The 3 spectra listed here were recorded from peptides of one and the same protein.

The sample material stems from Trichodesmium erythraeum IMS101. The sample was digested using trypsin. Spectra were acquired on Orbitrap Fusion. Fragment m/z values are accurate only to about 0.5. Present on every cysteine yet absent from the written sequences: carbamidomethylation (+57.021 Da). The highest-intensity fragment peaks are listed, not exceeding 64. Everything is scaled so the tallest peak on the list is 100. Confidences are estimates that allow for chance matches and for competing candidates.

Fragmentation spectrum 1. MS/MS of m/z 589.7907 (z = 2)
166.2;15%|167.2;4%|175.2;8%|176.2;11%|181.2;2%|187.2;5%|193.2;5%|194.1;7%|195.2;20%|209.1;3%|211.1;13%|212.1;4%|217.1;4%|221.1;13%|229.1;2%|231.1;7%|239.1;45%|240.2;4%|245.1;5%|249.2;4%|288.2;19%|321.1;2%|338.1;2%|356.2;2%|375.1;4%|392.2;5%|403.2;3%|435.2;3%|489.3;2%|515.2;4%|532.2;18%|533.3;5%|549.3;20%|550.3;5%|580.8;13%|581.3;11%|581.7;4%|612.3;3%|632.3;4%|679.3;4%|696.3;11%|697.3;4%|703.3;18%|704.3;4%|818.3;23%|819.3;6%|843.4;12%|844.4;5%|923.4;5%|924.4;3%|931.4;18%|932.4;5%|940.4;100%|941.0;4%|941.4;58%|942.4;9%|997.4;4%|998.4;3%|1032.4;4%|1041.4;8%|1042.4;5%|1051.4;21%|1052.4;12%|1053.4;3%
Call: HTPFFPNYR (prob. 99%)
Labelled peaks: 940.4 = y7; 239.1 = b2; 549.3 = y4; 532.2 = y4-NH3; 221.1 = b2-H2O; 580.8 = precursor-H2O²⁺; 211.1 = a2; 843.4 = y6; 696.3 = y5; 175.2 = y1; 1041.4 = y8; 1042.4 = y8+i; 844.4 = y6+i; 923.4 = y7-NH3; 550.3 = y4+i; 533.3 = y4-NH3+i; 679.3 = y5-NH3; 697.3 = y5+i; 435.2 = y3-NH3; 612.3 = b5-H2O; 924.4 = y7-NH3+i; 321.1 = y2-NH3; 338.1 = y2

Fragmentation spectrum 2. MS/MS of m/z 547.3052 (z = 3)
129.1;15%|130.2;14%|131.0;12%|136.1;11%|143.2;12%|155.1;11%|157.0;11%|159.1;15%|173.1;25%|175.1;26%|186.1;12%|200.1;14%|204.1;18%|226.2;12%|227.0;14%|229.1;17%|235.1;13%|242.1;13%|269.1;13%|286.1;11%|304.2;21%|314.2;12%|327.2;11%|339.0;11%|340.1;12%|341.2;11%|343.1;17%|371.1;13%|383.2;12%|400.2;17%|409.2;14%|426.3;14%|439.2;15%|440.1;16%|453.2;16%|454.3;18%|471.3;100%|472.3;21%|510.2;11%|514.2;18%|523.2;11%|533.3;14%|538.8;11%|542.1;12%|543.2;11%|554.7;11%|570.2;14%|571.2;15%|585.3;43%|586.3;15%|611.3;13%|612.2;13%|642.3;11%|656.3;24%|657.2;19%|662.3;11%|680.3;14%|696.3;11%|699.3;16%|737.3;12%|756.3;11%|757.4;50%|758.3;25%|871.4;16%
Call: SALQAVEALTANPGIGK (prob. 99%)
Labelled peaks: 471.3 = y5 or b5; 757.4 = y8; 758.3 = y8+i; 656.3 = y7; 454.3 = y5-NH3 or b5-NH3; 204.1 = y2; 400.2 = b4; 699.3 = b7; 453.2 = b5-H2O or y5-H2O; 159.1 = b2; 662.3 = b14²⁺

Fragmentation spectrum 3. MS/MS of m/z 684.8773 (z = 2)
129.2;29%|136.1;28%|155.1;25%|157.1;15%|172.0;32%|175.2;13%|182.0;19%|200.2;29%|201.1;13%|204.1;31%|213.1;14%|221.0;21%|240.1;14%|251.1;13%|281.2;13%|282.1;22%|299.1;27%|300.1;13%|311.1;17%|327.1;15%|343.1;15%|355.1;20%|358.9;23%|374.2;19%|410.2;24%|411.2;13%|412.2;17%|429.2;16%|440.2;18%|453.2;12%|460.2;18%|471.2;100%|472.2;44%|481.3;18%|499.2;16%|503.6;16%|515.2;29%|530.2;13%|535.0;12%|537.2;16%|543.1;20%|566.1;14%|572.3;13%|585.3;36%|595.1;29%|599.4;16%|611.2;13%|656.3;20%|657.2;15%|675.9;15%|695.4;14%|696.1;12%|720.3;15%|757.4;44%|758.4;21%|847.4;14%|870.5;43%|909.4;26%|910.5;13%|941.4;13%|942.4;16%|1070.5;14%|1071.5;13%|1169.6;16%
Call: QAVEALTANPGIGK (prob. 99%)
Labelled peaks: 471.2 = y5; 757.4 = y8; 870.5 = y9; 585.3 = y6; 172.0 = a2; 204.1 = y2; 200.2 = b2; 129.2 = y1-H2O; 299.1 = b3; 410.2 = b4-H2O; 282.1 = b3-NH3; 758.4 = y8+i; 656.3 = y7; 182.0 = b2-H2O; 374.2 = y4; 481.3 = b5-H2O; 1169.6 = y12; 499.2 = b5; 675.9 = precursor-H2O²⁺; 1070.5 = y11; 695.4 = b7-H2O; 941.4 = y10; 281.2 = b3-H2O; 453.2 = y5-H2O

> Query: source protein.
Elongation factor Tu (tuf, Q118Z2).

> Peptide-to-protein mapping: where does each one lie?
SALQAVEALTANPGIGK (174-190), QAVEALTANPGIGK (177-190), HTPFFPNYR (330-338).

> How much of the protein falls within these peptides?
26 out of 409 residues (6%).